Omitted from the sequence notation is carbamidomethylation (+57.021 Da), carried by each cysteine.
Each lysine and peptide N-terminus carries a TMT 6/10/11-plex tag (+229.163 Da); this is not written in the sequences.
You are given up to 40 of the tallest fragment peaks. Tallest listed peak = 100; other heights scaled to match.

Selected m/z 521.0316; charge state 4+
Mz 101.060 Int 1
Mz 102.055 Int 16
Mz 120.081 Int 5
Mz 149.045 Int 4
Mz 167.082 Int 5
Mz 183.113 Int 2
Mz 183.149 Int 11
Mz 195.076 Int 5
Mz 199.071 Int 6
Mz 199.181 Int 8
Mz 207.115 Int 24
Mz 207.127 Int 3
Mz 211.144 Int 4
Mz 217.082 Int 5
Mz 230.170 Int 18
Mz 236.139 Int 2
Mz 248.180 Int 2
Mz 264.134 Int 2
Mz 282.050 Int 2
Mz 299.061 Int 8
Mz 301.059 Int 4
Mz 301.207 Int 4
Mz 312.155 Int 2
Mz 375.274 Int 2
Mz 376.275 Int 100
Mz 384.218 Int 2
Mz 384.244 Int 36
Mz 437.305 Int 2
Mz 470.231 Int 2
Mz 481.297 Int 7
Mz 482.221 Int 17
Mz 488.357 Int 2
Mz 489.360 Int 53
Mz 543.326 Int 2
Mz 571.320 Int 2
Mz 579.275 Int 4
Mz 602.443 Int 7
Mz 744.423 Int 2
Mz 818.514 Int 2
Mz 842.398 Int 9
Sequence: AT[Phospho]PPPS[Phospho]PLLSELLK, 99%
Mods: phosphorylation on T2 and phosphorylation on S6
Calculated monoisotopic mass: 2080.1028 Da
Share of listed intensity explained: 76%
Cleavages seen: 7 of 13
Observed mass: 2080.097 Da
Residues whose order the peaks leave open: P4-L9, S10-E11
Peak identities: imm. E (102.06) | internal PL-CO (183.15) | internal SE-H2O (199.07) | internal PL (211.14) | internal SE (217.08) | intact tag (230.17) | b_1 (301.21) | y_1 (376.28) | b_2-H3PO4 (384.24) | b_3-H3PO4 (481.30) | b_2 (482.22) | y_2 (489.36) | b_3 (579.28) | y_3 (602.44) | y_5 (818.51) | b_6-H3PO4 (842.40)

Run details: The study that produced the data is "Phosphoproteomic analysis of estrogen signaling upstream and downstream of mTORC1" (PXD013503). This one is from Homo sapiens. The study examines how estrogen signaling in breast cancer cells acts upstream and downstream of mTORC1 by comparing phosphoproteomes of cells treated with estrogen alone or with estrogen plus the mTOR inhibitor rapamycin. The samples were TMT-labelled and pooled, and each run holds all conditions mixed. Sample details: strain: MCF-7; material: cells; mixed conditions: estrogen; estrogen plus rapamycin. Which instrument? Q Exactive.